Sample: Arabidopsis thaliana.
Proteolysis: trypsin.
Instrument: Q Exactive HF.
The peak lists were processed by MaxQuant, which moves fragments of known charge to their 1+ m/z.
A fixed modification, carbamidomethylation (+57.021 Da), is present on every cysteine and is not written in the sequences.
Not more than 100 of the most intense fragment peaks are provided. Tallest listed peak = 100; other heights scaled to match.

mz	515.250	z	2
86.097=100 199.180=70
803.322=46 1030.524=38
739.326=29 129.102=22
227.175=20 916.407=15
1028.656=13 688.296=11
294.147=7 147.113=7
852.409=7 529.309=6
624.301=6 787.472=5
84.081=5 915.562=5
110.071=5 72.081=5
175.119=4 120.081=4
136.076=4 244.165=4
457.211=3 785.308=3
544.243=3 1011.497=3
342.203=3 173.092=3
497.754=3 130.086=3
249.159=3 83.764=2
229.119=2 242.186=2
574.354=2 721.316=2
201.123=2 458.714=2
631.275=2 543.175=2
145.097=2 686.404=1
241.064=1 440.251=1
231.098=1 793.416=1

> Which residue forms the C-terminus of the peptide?
Lysine (K)

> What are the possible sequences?
ILDGSSYM(+15.99)K - secure, 99%

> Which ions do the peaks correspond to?
y1	147.113
y2	294.147
y3	457.211
y4	544.243
y5	631.275
y6	688.296
y7	803.322
y8	916.407
b2	227.175
b3	342.203
y1-H2O	129.102
y1-NH3	130.086
y6-CH4SO	624.301
y7-CH4SO	739.326
y7-H2O	785.308
y8-CH4SO	852.409
a2	199.180
LD-CO internal	201.123
LD internal	229.119
imm K-NH3	84.081
imm L/I	86.097
imm Y	136.076

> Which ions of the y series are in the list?
y1, y2, y3, y4, y5, y6, y7 and y8.